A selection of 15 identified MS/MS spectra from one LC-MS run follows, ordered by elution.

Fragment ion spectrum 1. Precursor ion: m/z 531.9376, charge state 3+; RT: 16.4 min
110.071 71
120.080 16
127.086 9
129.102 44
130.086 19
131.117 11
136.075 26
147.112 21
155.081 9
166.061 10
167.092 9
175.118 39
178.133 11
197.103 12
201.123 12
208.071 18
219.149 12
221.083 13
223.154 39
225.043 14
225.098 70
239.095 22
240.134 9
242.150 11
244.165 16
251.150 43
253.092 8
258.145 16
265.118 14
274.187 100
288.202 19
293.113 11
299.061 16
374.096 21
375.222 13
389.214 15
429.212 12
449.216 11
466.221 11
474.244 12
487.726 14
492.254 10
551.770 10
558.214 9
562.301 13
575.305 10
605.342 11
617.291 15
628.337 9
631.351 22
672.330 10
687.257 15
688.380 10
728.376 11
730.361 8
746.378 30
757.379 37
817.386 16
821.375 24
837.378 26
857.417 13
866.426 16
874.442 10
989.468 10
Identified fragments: 110.071: H immonium, 175.118: y1, 223.154: a2, 251.150: b2, 274.187: y2, 389.214: y3, 429.212: y7-17^2+, 474.244: b5-18, 492.254: b5, 605.342: b6, 631.351: y5, 672.330: y12^2+, 746.378: y6, 857.417: y7-17, 874.442: y7, 989.468: y8
Candidate peptides:
1) HLGPSLDQDNKDVR, 99%
Formula: C66H108N22O24; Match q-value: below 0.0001; Protein: Spartin (SPART, A0A8C0S5V0); Location: 449-462; Residues the ladder does not order: H1-L2, G3-S5, N10-K11

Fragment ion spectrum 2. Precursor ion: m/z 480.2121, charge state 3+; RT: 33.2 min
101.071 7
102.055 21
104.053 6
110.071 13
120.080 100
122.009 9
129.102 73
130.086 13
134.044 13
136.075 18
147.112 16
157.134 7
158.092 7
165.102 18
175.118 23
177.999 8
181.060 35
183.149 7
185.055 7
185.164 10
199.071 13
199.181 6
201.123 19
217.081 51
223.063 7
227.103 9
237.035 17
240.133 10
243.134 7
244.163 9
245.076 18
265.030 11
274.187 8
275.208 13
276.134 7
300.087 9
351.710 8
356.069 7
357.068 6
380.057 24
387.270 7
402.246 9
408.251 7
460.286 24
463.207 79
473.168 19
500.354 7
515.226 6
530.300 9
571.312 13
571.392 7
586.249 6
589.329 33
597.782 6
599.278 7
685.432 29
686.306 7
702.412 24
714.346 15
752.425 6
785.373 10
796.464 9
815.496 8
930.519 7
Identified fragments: 101.071: Q immonium, 102.055: E immonium, 129.102: y1-18, 130.086: y1-17, 147.112: y1, 217.081: a2, 245.076: b2, 275.208: y2, 351.710: y6^2+, 380.057: int(DC[+45.9877]D), 408.251: y7^2+, 460.286: y4, 571.312: y5-18, 589.329: y5, 597.782: y10^2+, 702.412: y6, 815.496: y7, 930.519: y8
Candidate peptides:
1) DEDC[+45.9877]DLLEGQKK, 90%
Apparently also in the isolation window: FQNALLVR (2+, m/z 480.78): 175.118: y1, 274.187: y2, 276.134: b2, 387.270: y3, 500.354: y4, 571.392: y5, 685.432: y6

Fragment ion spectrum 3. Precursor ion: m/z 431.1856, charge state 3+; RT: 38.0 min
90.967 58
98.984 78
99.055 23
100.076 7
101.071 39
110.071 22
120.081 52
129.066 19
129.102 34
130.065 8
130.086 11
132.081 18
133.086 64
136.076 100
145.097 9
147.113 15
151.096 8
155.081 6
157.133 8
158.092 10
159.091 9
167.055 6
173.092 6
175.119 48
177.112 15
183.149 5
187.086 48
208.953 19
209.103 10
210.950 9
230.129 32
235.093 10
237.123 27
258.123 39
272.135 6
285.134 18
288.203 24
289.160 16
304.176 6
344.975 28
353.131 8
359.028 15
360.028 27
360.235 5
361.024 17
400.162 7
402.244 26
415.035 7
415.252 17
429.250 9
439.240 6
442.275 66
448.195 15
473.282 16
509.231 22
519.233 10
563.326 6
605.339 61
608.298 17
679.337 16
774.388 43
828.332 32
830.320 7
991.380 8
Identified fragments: 101.071: a2, 129.066: b2, 136.076: Y immonium, 158.092: y1-17, 175.119: y1, 360.235: y3, 509.231: y4, 608.298: y5, 679.337: y6, 828.332: y7
Candidate peptides:
1) GAATYC[+45.9877]AVC[+45.9877]GKR, 90%
Protein: Cytoplasmic 60S subunit biogenesis factor ZNF622 (ZNF622, A0A8P0THT0); Location: 64-75

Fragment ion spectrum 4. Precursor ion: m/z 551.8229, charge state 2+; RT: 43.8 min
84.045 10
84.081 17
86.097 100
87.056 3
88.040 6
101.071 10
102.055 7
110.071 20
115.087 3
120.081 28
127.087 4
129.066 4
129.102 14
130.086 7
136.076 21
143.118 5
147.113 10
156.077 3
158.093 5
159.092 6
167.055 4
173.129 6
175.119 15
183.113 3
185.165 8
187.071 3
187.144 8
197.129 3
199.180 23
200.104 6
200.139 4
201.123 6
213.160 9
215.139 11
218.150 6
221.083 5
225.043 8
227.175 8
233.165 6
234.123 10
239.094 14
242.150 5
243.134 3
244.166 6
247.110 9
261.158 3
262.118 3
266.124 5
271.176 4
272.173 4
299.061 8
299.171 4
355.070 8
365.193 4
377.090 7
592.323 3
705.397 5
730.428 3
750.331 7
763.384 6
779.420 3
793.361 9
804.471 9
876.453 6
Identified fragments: 84.045: Q-17 immonium, 86.097: L/I immonium, 101.071: a2, 120.081: F immonium, 129.066: b2, 158.093: y1-17, 175.119: y1, 200.104: b3, 242.150: int(AAV), 271.176: a4, 299.171: b4, 592.323: y5, 705.397: y6, 804.471: y7
Candidate peptides:
1) GAAVVIQAFAR, 98%
Formula: C50H83N15O13; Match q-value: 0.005; Protein: Unconventional myosin-Vb (MYO5B, A0A8P0T007); Location: 888-898; Residues the ladder does not order: G1-A2, Q7-A10

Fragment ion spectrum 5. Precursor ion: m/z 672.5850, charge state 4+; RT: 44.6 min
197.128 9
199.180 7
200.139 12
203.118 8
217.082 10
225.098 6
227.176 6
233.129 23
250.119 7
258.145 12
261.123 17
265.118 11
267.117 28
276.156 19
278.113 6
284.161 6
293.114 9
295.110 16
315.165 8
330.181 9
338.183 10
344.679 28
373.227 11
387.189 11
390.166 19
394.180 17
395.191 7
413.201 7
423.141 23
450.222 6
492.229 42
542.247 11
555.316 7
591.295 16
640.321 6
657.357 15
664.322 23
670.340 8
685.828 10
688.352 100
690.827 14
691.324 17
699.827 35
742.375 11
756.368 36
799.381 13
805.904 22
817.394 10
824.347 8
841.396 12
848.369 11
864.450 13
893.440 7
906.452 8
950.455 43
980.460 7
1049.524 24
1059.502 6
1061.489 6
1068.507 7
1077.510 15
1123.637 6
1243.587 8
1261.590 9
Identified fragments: 197.128: int(VP), 200.139: b2, 217.082: int(DT), 225.098: int(SH), 233.129: int(PY-28), 258.145: y2-18, 261.123: int(PY), 265.118: int(YE-28), 276.156: y2, 284.161: int(PVS), 293.114: int(YE), 315.165: b3, 338.183: int(LSH), 344.679: y6^2+, 387.189: y3-18, 390.166: int(PYE), 413.201: int(EPVS), 492.229: y4, 542.247: int(PVSEE), 591.295: y5, 670.340: y6-18, 688.352: y6, 690.827: b13-18^2+, 691.324: b13-18^2+ M+1, 699.827: b13^2+, 756.368: b14^2+, 799.381: y7-18, 805.904: b15^2+, 817.394: y7, 848.369: b8, 980.460: y8, 1049.524: y18^2+, 1059.502: y9-18, 1077.510: y9, 1243.587: b12-18, 1261.590: b12
Candidate peptides:
1) AKDTSSEEVNLSHIVPYEPVSEEK, 90%
Formula: C116H183N29O44; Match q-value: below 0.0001; Protein: Spartin (SPART, A0A8C0S5V0); Location: 471-494; Residues the ladder does not order: A1-K2, T4-S6, V9-S12, S21-E22, E23-K24

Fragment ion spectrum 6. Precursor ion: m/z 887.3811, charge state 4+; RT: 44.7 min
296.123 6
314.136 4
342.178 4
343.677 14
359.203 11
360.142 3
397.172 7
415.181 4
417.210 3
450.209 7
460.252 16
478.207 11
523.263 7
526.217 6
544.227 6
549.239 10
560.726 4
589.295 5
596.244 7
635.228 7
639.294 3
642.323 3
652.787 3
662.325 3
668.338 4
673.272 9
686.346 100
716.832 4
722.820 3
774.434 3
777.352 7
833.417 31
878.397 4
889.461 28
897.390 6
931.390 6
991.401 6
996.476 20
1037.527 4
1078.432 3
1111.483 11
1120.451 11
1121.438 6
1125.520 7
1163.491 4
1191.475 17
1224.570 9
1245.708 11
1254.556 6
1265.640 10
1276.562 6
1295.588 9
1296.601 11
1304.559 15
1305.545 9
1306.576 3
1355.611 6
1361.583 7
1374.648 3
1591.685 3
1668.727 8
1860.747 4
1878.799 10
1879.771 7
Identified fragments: 296.123: int(EPS-18), 314.136: int(EPS), 342.178: y3-17, 343.677: y6^2+, 359.203: y3, 360.142: int(ETE), 415.181: int(TEPS), 417.210: y7^2+, 460.252: y4, 544.227: int(PSETE), 560.726: b10^2+, 589.295: y5, 596.244: b11^2+, 635.228: b5, 652.787: b12^2+, 668.338: y6-18, 673.272: int(PSETEE), 686.346: y6, 722.820: b14-18^2+, 777.352: y13-18^2+, 833.417: y7, 931.390: b18-17^2+, 991.401: b9, 996.476: y8, 1120.451: b10, 1125.520: y9, 1191.475: b11, 1254.556: y10, 1276.562: a12, 1304.559: b12, 1355.611: y11, 1361.583: b13, 1591.685: b15, 1668.727: y14, 1878.799: b18
Candidate peptides:
1) AEC[+45.9877]ERPTGTEALGTEGTEPSETEEYFPETPSR, 90%

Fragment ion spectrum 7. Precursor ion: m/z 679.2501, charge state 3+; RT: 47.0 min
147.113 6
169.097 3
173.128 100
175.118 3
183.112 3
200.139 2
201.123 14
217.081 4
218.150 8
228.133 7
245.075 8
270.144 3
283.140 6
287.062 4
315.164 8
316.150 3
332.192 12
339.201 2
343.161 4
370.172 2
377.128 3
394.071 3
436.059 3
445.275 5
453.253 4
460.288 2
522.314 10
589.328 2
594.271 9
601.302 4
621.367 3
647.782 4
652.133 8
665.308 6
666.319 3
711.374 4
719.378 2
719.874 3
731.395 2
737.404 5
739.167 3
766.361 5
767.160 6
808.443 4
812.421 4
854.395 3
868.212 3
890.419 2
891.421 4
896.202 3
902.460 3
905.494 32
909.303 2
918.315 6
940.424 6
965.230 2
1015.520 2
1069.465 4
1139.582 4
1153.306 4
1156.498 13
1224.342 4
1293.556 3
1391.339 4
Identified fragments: 147.113: y1, 173.128: a2, 183.112: b2-18, 200.139: y2-18, 201.123: b2, 217.081: int(SE), 218.150: y2, 228.133: int(LN), 245.075: int(DE), 287.062: int(C[+45.9877]H), 315.164: y3-17, 316.150: b3, 332.192: y3, 377.128: int(C[+45.9877]LN), 394.071: int(DEC[+45.9877]), 436.059: int(C[+45.9877]C[+45.9877]H), 445.275: y4, 594.271: y5, 665.308: y6, 766.361: y7, 909.303: y16-18^2+, 918.315: y16^2+, 940.424: y9, 1069.465: y10, 1156.498: y11, 1293.556: y12
Candidate peptides:
1) SLDEC[+45.9877]C[+45.9877]HSESSTAC[+45.9877]LNAK, 90%
Protein: Vitamin D-binding protein (GC, Q3MHN5); Location: 370-387

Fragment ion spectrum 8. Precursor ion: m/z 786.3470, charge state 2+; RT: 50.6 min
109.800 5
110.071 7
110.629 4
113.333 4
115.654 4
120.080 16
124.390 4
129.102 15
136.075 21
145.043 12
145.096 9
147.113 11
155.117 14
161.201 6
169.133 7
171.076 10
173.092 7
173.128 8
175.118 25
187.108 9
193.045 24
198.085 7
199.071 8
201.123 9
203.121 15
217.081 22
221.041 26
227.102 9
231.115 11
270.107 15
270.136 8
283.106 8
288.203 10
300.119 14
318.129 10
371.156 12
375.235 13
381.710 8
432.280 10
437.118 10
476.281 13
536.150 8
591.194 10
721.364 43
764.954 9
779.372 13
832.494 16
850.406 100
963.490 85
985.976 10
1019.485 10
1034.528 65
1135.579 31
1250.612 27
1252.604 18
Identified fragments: 145.096: int(TA-28), 173.092: int(TA), 173.128: int(SL-28), 175.118: y1, 193.045: a2, 199.071: int(TD-18), 201.123: int(SL), 217.081: int(TD), 221.041: b2, 288.203: y2, 300.119: int(TDT-18), 318.129: int(TDT), 375.235: y3, 437.118: b4, 476.281: y4, 591.194: b6-18, 721.364: y6, 850.406: y7, 963.490: y8, 1034.528: y9, 1135.579: y10, 1250.612: y11
Candidate peptides:
1) AC[+45.9877]TDTALENMTSLR, 90%

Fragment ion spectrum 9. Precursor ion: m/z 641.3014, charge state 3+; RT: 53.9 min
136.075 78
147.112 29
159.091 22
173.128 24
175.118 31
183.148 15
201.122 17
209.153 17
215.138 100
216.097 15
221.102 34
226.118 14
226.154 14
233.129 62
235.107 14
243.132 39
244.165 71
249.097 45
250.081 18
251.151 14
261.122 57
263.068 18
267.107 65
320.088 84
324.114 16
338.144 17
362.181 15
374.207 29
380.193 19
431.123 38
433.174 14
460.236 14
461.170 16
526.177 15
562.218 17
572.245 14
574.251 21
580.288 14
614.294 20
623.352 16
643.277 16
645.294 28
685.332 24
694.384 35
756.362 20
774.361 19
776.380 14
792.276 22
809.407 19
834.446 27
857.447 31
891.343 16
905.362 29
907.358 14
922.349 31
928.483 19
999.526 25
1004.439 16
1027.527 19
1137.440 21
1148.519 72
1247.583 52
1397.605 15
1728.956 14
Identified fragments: 136.075: Y immonium, 147.112: y1, 215.138: a2, 226.154: y2-18, 243.132: b2, 244.165: y2, 320.088: int(GDM[+15.9949]), 338.144: int(AHE), 362.181: int(HEL-18), 380.193: int(HEL), 433.174: int(GDM[+15.9949]I), 562.218: b5, 623.352: y5, 694.384: y6, 756.362: b7-18, 774.361: b7, 857.447: y7, 928.483: y8, 999.526: y9, 1148.519: y10, 1247.583: y11
Candidate peptides:
1) IEGDM[+15.9949]IVC[+45.9877]AAYAHELPK, 90%

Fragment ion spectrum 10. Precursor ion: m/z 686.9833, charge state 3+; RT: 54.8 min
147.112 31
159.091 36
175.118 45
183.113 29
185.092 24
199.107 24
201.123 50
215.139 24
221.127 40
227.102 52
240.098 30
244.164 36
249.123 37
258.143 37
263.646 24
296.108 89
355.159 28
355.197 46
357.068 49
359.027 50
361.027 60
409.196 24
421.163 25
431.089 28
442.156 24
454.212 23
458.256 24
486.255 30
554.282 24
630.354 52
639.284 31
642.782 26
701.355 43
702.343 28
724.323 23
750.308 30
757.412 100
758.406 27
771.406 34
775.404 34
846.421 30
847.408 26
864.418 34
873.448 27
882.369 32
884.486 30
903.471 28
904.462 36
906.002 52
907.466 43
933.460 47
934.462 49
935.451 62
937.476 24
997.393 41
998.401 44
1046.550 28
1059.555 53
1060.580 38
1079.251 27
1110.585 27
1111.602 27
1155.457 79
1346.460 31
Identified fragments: 147.112: y1, 258.143: b2, 296.108: y2, 355.159: b3-18, 409.196: y3, 486.255: b4, 639.284: y5, 750.308: y6-17, 757.412: b7, 882.369: y7, 904.462: b8, 997.393: y8, 998.401: y8 M+1, 1155.457: y10
Candidate peptides:
1) KEDLISAFGTDDQTEIC[+45.9877]K, 90%

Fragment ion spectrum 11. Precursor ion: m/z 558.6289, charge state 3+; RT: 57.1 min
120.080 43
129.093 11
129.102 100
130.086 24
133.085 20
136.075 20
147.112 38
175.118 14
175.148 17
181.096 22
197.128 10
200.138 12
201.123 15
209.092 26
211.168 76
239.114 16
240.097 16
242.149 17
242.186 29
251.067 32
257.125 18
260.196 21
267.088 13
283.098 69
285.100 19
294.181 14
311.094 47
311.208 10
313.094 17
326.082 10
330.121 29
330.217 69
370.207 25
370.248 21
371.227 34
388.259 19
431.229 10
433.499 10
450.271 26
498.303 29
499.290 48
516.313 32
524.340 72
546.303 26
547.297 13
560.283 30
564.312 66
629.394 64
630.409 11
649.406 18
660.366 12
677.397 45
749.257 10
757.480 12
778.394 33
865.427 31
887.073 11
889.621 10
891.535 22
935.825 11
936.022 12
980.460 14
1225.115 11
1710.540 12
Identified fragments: 129.102: y1-18, 130.086: y1-17, 147.112: y1, 209.092: b2-18, 242.186: y2-18, 260.196: y2, 370.207: int(LQQ), 371.227: y3-17, 388.259: y3, 450.271: b4-18, 498.303: y4-18, 499.290: y4-17, 516.313: y4, 564.312: b5-18, 629.394: y5, 677.397: b6-18, 778.394: y6, 865.427: y7
Candidate peptides:
1) EPLKNLNSC[+45.9877]LQQLK, 90%
Protein: Golgin A3 (GOLGA3, A0A8C0PBI3); Location: 1413-1426

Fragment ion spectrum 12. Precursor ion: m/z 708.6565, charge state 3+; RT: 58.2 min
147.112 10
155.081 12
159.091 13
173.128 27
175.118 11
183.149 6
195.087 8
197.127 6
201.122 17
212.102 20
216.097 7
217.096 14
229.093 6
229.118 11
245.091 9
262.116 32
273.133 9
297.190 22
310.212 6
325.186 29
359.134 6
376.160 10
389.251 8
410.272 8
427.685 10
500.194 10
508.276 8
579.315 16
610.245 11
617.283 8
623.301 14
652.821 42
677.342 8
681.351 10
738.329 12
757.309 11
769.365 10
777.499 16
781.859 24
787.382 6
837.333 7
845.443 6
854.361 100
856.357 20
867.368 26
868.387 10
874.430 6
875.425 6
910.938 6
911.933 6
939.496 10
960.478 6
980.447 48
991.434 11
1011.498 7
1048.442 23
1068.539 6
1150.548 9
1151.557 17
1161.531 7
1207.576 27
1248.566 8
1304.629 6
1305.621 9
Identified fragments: 159.091: W immonium, 175.118: y1, 245.091: b2-17, 262.116: b2, 359.134: b3-17, 376.160: b3, 427.685: y8^2+, 610.245: y6, 757.309: y7, 781.859: y16^2+, 837.333: y8-17, 854.361: y8, 1048.442: y10, 1161.531: y11, 1248.566: y12
Candidate peptides:
1) FNNWGGSLSLGHPFGATGC[+45.9877]R, 90%

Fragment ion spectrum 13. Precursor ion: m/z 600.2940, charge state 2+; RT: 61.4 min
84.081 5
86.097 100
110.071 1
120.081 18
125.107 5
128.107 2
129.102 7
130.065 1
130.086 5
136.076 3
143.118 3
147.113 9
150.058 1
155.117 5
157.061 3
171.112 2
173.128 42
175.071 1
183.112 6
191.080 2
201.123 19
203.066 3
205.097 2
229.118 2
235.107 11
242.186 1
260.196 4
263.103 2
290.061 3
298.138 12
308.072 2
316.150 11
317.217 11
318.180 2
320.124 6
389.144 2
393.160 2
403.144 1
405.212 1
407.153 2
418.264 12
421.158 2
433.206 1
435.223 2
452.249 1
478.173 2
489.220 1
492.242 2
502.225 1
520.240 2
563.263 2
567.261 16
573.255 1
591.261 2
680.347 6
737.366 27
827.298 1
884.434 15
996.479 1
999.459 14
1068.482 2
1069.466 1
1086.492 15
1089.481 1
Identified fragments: 84.081: K-17 immonium, 86.097: L/I immonium, 120.081: F immonium, 129.102: y1-18, 130.086: y1-17, 143.118: int(GL-28), 147.113: y1, 171.112: int(GL), 173.128: a2, 175.071: int(SD-28), 183.112: b2-18, 201.123: b2, 203.066: int(SD), 205.097: int(FG), 235.107: int(DF-28), 242.186: y2-18, 260.196: y2, 263.103: int(DF), 290.061: int(C[+45.9877]TG-18), 298.138: b3-18, 308.072: int(C[+45.9877]TG), 316.150: b3, 317.217: y3, 318.180: int(FGL), 320.124: int(DFG), 407.153: int(SDFG), 418.264: y4, 421.158: int(GLC[+45.9877]T), 433.206: int(DFGL), 492.242: a5, 502.225: b5-18, 520.240: b5, 567.261: y5, 680.347: y6, 737.366: y7, 884.434: y8, 999.459: y9, 1068.482: y10-18, 1069.466: y10-17, 1086.492: y10
Candidate peptides:
1) LSDFGLC[+45.9877]TGLK, 90%

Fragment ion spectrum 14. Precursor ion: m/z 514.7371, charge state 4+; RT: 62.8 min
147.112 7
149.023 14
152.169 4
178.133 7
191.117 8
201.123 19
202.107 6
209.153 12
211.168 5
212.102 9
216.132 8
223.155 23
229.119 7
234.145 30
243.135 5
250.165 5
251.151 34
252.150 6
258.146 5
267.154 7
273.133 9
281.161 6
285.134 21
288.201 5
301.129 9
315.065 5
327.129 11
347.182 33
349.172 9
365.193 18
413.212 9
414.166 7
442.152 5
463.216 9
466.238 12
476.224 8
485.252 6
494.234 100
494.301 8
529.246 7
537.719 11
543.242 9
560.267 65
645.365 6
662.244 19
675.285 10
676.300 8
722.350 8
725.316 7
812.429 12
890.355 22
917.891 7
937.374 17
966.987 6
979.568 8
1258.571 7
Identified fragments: 147.112: y1, 201.123: int(ID-28), 212.102: int(PN), 216.132: y2-18, 223.155: a2, 229.119: int(ID), 234.145: y2, 243.135: int(EI), 251.151: b2, 285.134: int(FH), 327.129: int(DPN), 347.182: b3-18, 349.172: y3, 365.193: b3, 463.216: y4, 466.238: a4, 476.224: b4-18, 494.234: b4, 537.719: y9^2+, 543.242: y5-17, 560.267: y5, 675.285: y6, 722.350: b6, 725.316: y12^2+, 937.374: y8
Candidate peptides:
1) HLNEIDLFHC[+45.9877]IDPNDSK, 90%

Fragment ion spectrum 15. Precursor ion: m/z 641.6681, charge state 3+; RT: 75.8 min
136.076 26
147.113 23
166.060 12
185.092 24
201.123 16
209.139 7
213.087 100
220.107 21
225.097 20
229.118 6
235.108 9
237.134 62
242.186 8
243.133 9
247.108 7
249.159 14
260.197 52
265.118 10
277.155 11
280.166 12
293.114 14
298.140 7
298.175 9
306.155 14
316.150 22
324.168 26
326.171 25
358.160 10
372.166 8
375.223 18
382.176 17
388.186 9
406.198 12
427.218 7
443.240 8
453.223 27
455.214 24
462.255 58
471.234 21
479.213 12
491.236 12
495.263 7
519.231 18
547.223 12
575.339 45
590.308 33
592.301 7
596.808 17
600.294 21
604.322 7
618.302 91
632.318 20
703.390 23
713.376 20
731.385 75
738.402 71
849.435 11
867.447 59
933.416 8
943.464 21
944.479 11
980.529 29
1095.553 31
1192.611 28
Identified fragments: 136.076: Y immonium, 147.113: y1, 185.092: int(PD-28), 201.123: int(LS), 209.139: a2, 213.087: int(PD), 225.097: int(HS), 229.118: int(DI), 235.108: int(SF), 237.134: b2, 242.186: y2-18, 243.133: int(IE), 249.159: int(YL-28), 260.197: y2, 265.118: int(EY-28), 277.155: int(YL), 293.114: int(EY), 298.140: int(LSD-18), 306.155: b3-18, 316.150: int(LSD), 324.168: b3, 326.171: int(IPD), 358.160: int(DIE), 372.166: int(HSF), 375.223: y3, 382.176: int(SFF), 388.186: int(IEY-18), 406.198: int(IEY), 443.240: a4, 453.223: b4-18, 455.214: int(PDIE), 462.255: y4, 471.234: b4, 479.213: int(YLSD), 495.263: int(SFFI), 519.231: int(HSFF), 575.339: y5, 590.308: a5, 596.808: y10^2+, 600.294: b5-18, 618.302: b5, 703.390: a6, 713.376: b6-18, 731.385: b6, 738.402: y6, 849.435: y7-18, 867.447: y7, 943.464: b8, 980.529: y8, 1095.553: y9, 1192.611: y10
Candidate peptides:
1) VHSFFIPDIEYLSDLK, 99%
Formula: C92H135N19O26; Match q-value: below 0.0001; Residues the ladder does not order: V1-H2

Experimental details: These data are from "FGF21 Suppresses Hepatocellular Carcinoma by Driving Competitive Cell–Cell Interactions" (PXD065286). Organism: Canis lupus familiaris. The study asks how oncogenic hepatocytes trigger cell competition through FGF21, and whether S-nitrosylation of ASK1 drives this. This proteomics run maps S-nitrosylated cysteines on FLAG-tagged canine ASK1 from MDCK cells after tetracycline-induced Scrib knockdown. MDCK cells with Tet-induced Scrib shRNA, biotin-switch assay, S-nitrosylated cysteines labelled with iodoTMT, anti-FLAG immunoprecipitation of ASK1, tryptic digestion, LC-MS/MS on Q Exactive. Recorded for this sample: strain: MDCK; material: cells; genotype: FLAG-tagged ASK1 stable expression with tetracycline-inducible Scrib shRNA; extract: biotin switch, anti-FLAG immunoprecipitation of ASK1, trypsin digest. The digestion used trypsin. Instrument | Q Exactive.